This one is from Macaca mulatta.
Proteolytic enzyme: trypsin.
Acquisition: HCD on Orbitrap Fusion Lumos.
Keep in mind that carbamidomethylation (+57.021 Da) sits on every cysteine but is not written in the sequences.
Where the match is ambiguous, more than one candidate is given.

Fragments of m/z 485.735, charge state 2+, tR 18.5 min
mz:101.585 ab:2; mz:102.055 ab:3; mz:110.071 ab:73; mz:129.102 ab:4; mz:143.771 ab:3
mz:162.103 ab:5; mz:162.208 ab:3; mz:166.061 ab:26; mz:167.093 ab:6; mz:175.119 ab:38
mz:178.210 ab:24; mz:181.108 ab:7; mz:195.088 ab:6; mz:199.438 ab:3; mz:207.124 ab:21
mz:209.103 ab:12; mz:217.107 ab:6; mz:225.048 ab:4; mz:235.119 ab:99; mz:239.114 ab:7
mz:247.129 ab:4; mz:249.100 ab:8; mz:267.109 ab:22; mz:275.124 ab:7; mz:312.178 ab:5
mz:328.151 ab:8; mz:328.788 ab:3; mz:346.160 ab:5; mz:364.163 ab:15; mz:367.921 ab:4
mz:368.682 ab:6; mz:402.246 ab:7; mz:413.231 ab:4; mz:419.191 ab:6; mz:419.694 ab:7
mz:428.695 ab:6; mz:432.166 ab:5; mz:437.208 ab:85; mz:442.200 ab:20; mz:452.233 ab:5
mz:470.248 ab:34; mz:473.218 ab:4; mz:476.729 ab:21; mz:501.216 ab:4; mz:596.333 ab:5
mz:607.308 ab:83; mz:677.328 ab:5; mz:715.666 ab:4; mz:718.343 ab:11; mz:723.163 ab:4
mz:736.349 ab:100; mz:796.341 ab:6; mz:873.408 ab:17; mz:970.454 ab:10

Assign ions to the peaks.
y1 175.119 | y2 312.178 | y3 413.231 | y4 470.248 | y5 607.308 | y6 736.349 | y6²⁺ 368.682 | y7 873.408 | y7²⁺ 437.208 | b2 235.119 | b3 364.163 | b4 501.216 | b7 796.341 | y4-H2O 452.233 | y6-H2O 718.343 | y7-NH3²⁺ 428.695 | b2-H2O 217.107 | a2 207.124 | precursor-H2O²⁺ 476.729 | int HG-CO 167.093 | int HG 195.088 | int TH 239.114 | int HE-H2O 249.100 | int HE 267.109 | imm. E 102.055 | imm. H 110.071

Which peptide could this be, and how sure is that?
PHEHGTHR
Estimated confidence: almost certain, 99%